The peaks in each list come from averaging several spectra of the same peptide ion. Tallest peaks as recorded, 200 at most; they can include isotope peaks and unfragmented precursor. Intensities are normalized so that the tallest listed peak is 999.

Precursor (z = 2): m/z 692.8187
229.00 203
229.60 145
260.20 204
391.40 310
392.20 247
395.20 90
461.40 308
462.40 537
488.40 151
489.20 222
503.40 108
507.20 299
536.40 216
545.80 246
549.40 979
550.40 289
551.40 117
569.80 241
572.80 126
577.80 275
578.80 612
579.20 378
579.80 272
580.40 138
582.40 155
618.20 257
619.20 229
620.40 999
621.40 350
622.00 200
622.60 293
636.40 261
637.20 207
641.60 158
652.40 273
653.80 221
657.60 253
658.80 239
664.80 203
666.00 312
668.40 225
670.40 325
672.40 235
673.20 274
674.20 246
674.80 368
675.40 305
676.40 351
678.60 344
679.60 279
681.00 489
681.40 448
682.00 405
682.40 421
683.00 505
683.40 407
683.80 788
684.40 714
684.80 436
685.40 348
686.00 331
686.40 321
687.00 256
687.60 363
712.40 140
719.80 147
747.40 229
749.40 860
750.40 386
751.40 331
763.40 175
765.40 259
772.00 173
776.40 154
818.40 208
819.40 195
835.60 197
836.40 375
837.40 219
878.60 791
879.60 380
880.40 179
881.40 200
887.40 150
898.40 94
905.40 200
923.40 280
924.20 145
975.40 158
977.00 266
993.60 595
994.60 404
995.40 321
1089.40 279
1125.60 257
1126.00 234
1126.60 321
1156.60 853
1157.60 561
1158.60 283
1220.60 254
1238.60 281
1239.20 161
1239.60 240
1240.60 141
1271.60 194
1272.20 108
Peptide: LDYDEEASAMLK - 99%
PTMs: none | Formula: C59H93N13O23S | Matched intensity: 41%
Peak identities: 620.40 -> y6 | 549.40 -> y5 | 749.40 -> y7 | 1156.60 -> y10 | 878.60 -> y8 | 683.80 -> p-H2O²⁺ | 578.80 -> y10²⁺ | 993.60 -> y9 | 1157.60 -> y10 13C | 462.40 -> y4 | 994.60 -> y9 13C | 750.40 -> y7 13C | 879.60 -> y8 13C | 836.40 -> b7 | 621.40 -> y6 13C | 391.40 -> y3 | 507.20 -> b4 | 550.40 -> y5 13C | 1238.60 -> b11 | 923.40 -> b8 | 636.40 -> b5 or y11²⁺ | 765.40 -> b6 | 1125.60 -> b10 | 1220.60 -> b11-H2O | 747.40 -> b6-H2O | 489.20 -> b4-H2O | 837.40 -> b7 13C | 818.40 -> b7-H2O | 260.20 -> y2 | 905.40 -> b8-H2O | 1271.60 -> y11

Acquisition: The biological source of the sample is Danio rerio. Fragmentation method: CID. Expect fragment mass errors of up to 0.5 m/z.